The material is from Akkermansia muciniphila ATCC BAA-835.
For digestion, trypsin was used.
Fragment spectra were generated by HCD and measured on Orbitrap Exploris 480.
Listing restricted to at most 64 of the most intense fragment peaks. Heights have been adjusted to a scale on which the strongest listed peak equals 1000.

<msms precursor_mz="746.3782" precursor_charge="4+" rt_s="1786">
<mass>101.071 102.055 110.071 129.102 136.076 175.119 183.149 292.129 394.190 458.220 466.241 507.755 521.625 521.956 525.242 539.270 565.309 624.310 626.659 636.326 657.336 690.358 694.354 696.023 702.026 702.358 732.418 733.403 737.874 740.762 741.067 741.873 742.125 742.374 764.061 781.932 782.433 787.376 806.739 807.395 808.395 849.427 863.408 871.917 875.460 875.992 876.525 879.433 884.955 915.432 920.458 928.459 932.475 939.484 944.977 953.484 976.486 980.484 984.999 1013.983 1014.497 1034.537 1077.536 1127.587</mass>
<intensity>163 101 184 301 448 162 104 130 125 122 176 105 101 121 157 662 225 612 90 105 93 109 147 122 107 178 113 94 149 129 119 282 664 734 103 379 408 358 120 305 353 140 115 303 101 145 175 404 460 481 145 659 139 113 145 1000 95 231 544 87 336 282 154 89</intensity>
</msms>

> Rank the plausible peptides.
(pyro)-QRQEVYQVLLEQRDHPTANEVYQR (confident, 99%)

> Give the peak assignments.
{"101.071": "immonium Q", "102.055": "immonium E", "110.071": "immonium H", "136.076": "immonium Y", "175.119": "y1", "292.129": "int YQ", "394.190": "b6^2+", "458.220": "b7^2+", "466.241": "y3", "507.755": "b8^2+", "525.242": "b4", "539.270": "y9^2+", "565.309": "y4", "624.310": "b5", "694.354": "y5", "702.026": "b17^3+", "702.358": "b17^3+ iso1", "741.873": "parent-18^4+", "742.125": "parent-17^4+", "742.374": "parent-17^4+ iso1", "787.376": "b6", "806.739": "b20^3+", "807.395": "y13^2+", "808.395": "y6", "863.408": "y14-17^2+", "871.917": "y14^2+", "879.433": "y7", "884.955": "b14^2+", "915.432": "b7", "928.459": "y15^2+", "944.977": "b15-17^2+", "953.484": "b15^2+", "976.486": "y16-17^2+", "980.484": "y8", "984.999": "y16^2+", "1014.497": "b8", "1034.537": "y17^2+", "1077.536": "y9", "1127.587": "b9"}

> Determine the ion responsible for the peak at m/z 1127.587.
m/z: 1127.587 | Ion: b9 | Description: the first 9 residues (QRQEVYQVL), charge 1+

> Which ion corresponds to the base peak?
The ion b15^2+ accounts for m/z 953.484: the first 15 residues (QRQEVYQVLLEQRDH), charge 2+.